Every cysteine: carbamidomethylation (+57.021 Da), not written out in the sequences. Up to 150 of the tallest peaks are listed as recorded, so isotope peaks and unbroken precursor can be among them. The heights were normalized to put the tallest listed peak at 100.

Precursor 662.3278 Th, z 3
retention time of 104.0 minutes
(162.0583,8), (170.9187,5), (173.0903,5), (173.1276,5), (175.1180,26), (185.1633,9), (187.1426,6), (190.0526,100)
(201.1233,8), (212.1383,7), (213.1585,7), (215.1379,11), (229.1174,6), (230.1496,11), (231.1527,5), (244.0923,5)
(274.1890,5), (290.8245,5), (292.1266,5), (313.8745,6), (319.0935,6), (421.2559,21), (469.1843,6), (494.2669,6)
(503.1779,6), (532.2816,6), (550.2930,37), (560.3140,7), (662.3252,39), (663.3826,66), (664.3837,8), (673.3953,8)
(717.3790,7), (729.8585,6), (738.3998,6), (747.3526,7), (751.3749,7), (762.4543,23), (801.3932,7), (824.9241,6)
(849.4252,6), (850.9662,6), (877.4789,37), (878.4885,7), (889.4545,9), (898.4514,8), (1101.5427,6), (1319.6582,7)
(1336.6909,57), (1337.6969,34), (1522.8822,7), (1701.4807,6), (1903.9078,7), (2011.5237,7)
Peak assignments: [(175.1180, "y1"), (274.1890, "y2"), (421.2559, "y3"), (550.2930, "y4"), (762.4543, "y6"), (877.4789, "y7"), (1336.6909, "y11"), (898.4514, "y15 2+"), (190.0526, "b1"), (319.0935, "b2"), (532.2816, "y4-H2O"), (494.2669, "y8-H2O 2+"), (1319.6582, "y11-NH3"), (824.9241, "y14-H2O 2+"), (889.4545, "y15-H2O 2+"), (503.1779, "b4-H2O"), (162.0583, "a1"), (662.3252, "precursor 3+"), (185.1633, "internal-VL-CO"), (212.1383, "internal-TK-H2O"), (213.1585, "internal-VL"), (230.1496, "internal-TK"), (244.0923, "internal-QD"), (878.4885, "y7 isotope"), (1337.6969, "y11 isotope")]
Best candidate: [+42.0106]-M[+15.9949]ETTKPSFQDVLEFVR
Confidence: 99%
Molecular formula: C88H137N21O29S
Precursor error: +0.2 ppm
Explained intensity: 67%
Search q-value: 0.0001
Protein match: Pole-localizer protein TmaR (tmaR, P0A8M8)
Residues the ladder does not order: T3-K5, P6-Q9, V11-L12

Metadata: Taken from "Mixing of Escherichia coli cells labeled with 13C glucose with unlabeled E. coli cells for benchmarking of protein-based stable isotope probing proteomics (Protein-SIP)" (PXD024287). organism=Escherichia coli. Sample conditions: strain: K-12; material: cell pellet; medium: M9 minimal medium with glucose. The peptides result from digestion with trypsin. MS2 spectra: HCD, acquired on Q Exactive Plus.